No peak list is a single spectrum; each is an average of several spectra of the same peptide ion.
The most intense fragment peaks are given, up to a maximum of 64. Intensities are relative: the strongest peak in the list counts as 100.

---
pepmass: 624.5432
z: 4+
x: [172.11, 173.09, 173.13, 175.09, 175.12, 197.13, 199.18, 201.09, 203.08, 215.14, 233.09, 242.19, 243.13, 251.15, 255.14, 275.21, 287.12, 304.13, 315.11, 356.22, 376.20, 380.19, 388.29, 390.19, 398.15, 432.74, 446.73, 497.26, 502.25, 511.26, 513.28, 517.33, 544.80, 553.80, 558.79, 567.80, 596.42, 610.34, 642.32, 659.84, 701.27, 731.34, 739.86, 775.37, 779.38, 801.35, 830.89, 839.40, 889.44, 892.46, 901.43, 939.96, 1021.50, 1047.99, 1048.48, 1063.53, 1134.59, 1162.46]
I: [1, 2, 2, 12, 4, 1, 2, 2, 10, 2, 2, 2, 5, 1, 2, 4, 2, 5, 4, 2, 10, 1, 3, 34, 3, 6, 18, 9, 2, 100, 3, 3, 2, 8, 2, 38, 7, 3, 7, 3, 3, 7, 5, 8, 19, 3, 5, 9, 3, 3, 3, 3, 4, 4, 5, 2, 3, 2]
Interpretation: AMTPGC(cam)TVQAC(cam)GLRDNMDELKK (firm)
Formula: C100H171N31O35S4
Theoretical neutral mass: 2494.1437 Da
Share of listed intensity explained: 22%
Backbone bonds with an ion: 10 of 21
Protein: Peroxiredoxin Bcp (bcp, P0AE52)
Residues: 41-62
Residues whose order the peaks leave open: A1-M2, G5-V8, G12-D18
Assignments: 175.09 a2; 203.08 b2; 275.21 y2; 304.13 b3; 315.11 internal PGC(cam); 388.29 y3; 517.33 y4; 659.84 y11 2+; 701.27 b7-H2O; 731.34 y19 3+; 739.86 y12 2+; 775.37 y13 2+; 801.35 b15-NH3 2+; 830.89 y14-NH3 2+; 839.40 y14 2+; 1047.99 y18 2+; 1048.48 y18 2+ isotope

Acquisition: The sample was sourced from Escherichia coli. Fragmentation method: HCD.